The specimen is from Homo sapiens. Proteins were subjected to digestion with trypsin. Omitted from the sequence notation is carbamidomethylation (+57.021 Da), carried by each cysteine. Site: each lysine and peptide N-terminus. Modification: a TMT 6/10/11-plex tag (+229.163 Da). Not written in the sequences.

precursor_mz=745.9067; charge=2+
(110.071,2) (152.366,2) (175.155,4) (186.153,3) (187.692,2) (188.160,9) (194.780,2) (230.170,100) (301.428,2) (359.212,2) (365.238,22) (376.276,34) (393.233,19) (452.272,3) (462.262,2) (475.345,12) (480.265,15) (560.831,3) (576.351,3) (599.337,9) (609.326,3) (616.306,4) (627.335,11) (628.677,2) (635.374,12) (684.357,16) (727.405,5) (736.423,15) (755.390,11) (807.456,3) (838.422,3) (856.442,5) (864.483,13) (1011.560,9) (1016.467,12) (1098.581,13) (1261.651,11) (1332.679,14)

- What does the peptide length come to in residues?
  Length: 9 residues.

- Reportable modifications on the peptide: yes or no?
  No.

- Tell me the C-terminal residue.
  K (lysine).

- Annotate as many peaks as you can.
  376.28 is y1 +K, 475.35 is y2 +V, 635.37 is y3 +C, 736.42 is y4 +T, 807.46 is y5 +A, 864.48 is y6 +G, 1011.56 is y7 +F, 1098.58 is y8 +S, 393.23 is b1 +Y, 480.27 is b2 +S, 627.34 is b3 +F, 684.36 is b4 +G, 755.39 is b5 +A, 856.44 is b6 +T, 1016.47 is b7 +C, 609.33 is b3-H2O, 838.42 is b6-H2O, 365.24 is a1, 452.27 is a2, 599.34 is a3, 230.17 is whole tag

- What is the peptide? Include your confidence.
  YSFGATCVK - near certain, 99%

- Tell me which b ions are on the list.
  b1, b2, b3, b4, b5, b6 and b7.

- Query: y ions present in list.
  y1, y2, y3, y4, y5, y6, y7 and y8.

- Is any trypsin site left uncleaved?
  None were missed.